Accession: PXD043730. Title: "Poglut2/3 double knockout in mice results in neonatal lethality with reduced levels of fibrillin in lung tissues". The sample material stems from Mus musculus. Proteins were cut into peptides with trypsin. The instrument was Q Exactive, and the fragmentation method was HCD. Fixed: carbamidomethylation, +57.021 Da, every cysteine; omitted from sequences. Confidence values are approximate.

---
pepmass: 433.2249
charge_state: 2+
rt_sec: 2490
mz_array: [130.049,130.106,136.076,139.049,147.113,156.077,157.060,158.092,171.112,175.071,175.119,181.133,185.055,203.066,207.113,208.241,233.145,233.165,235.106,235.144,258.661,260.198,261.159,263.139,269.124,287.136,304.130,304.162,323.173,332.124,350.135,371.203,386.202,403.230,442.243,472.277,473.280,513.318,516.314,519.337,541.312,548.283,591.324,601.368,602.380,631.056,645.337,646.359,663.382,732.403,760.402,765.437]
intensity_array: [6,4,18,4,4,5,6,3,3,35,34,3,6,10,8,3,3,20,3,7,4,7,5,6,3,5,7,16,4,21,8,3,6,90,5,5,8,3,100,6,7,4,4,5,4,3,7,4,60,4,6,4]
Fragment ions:
ion	m/z
y4	516.31
y3	403.23
y5	663.38
a2	175.07
y1	175.12
b3-18	332.12
int FL-28	233.17
y2	304.16
b2	203.07
b3	350.14
int SF-28	207.11
b2-18	185.06
y3-17	386.20
y2-17	287.14
int FL	261.16
y4^2+	258.66
y5-17	646.36
y6-18	732.40
y1-17	158.09
int SF	235.11
Assignment: DSFLVER (confident, 99%)
Modifications: none | Molecular formula: C38H60N10O13 | Calculated mass: 864.4341 Da | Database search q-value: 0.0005 | Protein: Extracellular sulfatase Sulf-2 (Sulf2, Q8CFG0) | Taxon: Mus musculus | Neutral mass: 864.435 Da | Order not shown by the fragments: D1-S2